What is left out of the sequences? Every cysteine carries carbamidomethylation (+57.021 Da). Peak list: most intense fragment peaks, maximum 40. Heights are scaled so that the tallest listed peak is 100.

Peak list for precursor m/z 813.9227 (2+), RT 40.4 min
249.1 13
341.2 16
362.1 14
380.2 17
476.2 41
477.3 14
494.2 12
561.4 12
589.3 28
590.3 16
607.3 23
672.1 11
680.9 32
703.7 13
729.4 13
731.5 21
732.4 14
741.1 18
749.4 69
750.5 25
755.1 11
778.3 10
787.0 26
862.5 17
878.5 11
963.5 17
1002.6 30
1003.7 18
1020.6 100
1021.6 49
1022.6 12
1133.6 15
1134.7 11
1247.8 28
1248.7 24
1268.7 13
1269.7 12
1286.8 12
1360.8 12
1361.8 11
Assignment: EHINIGTIGHVDHGK
Probability: 0.99
Runners-up: none
PTMs: none; Molecular formula: C70H111N23O22; Theoretical neutral mass: 1625.8274 Da; Precursor mass error: +2.1 ppm; Explained intensity: 79%; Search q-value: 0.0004; Protein: Elongation factor Tu (tuf, Q600B6); Protein positions: 17-31; Observed mass: 1625.831 Da
Labelled peaks: 249.1 b2-H2O; 341.2 y3; 362.1 b3-H2O; 380.2 b3; 476.2 b4-H2O; 494.2 b4; 589.3 b5-H2O; 607.3 b5; 672.1 y13-H2O++; 680.9 y13++; 749.4 y7; 750.5 y7 isotope; 862.5 y8; 878.5 b8; 963.5 y9; 1002.6 y10-H2O; 1003.7 y10-H2O isotope; 1020.6 y10; 1021.6 y10 isotope; 1133.6 y11; 1134.7 y11 isotope; 1247.8 y12; 1248.7 y12 isotope; 1268.7 b12-H2O; 1269.7 b12-H2O isotope; 1286.8 b12; 1360.8 y13; 1361.8 y13 isotope

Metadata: Species in the dataset: Mesomycoplasma hyopneumoniae 232 and Mycoplasma feriruminatoris. Experimental condition: strain: 232; material: cells; medium: Hayflick medium without glucose with 0.5% sodium pyruvate; time: 48 h growth. Proteins were cut into peptides with trypsin. Instrument: LTQ Orbitrap Velos, CID. MS2 resolution: low (0.5 m/z tolerance).